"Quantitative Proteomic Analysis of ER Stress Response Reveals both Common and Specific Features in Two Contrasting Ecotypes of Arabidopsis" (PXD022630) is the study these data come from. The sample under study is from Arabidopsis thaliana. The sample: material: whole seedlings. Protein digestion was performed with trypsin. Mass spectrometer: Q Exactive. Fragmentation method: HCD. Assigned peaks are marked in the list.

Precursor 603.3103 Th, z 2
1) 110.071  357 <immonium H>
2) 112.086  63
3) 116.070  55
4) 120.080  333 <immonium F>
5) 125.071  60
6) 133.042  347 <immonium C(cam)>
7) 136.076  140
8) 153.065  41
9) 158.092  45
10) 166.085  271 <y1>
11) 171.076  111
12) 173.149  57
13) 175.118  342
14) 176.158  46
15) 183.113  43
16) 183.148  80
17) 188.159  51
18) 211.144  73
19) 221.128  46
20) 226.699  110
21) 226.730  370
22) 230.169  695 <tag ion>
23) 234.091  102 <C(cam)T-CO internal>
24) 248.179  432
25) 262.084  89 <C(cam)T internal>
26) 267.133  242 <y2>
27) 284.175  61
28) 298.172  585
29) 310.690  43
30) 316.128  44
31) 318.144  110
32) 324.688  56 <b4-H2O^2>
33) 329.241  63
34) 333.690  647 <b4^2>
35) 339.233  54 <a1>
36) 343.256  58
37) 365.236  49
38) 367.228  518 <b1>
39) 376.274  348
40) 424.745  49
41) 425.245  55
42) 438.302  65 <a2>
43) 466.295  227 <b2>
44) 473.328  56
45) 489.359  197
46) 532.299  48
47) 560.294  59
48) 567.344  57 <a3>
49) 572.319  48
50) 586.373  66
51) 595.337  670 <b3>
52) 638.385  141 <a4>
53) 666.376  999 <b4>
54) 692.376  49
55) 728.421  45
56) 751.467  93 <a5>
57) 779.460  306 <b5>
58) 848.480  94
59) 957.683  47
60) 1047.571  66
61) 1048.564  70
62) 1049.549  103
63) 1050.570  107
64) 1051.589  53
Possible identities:
#1 (tmt)-HVEALC(cam)TF [99%]
Modified residues: a TMT 6/10/11-plex tag on the N-terminus and carbamidomethylation on C6
Precursor error: -4.4 ppm
Intensity explained: 57%
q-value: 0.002
Peptide ends: one end was not made by the enzyme